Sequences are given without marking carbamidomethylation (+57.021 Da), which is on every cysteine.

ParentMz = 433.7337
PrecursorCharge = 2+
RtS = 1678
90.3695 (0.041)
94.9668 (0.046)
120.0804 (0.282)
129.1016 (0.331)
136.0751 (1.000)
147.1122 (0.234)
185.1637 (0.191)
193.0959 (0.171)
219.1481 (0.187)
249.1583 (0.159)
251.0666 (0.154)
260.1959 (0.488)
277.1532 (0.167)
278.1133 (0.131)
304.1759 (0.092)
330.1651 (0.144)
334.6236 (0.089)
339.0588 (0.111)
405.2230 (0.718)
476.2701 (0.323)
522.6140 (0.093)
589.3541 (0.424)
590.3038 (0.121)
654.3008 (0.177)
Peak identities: 129.1016 y1-H2O, 136.0751 Imm-Y, 147.1122 y1, 249.1583 internal YL-CO, 260.1959 y2, 277.1532 internal YL, 278.1133 b3, 330.1651 internal LTD, 405.2230 y7++, 476.2701 y4, 589.3541 y5
Rank 1: GGYLTDIK
Confidence: 0.98
Theoretical neutral mass: 865.4545 Da; Explained intensity: 70%; Cleavages seen: 5 of 7; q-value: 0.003; Residues whose order the peaks leave open: G2-Y3, T5-D6

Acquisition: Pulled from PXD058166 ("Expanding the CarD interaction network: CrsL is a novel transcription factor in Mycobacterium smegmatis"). Source organism: Mycolicibacterium smegmatis. Enzyme: trypsin. For these measurements the instrument was Orbitrap Fusion Lumos and fragmentation was done by HCD.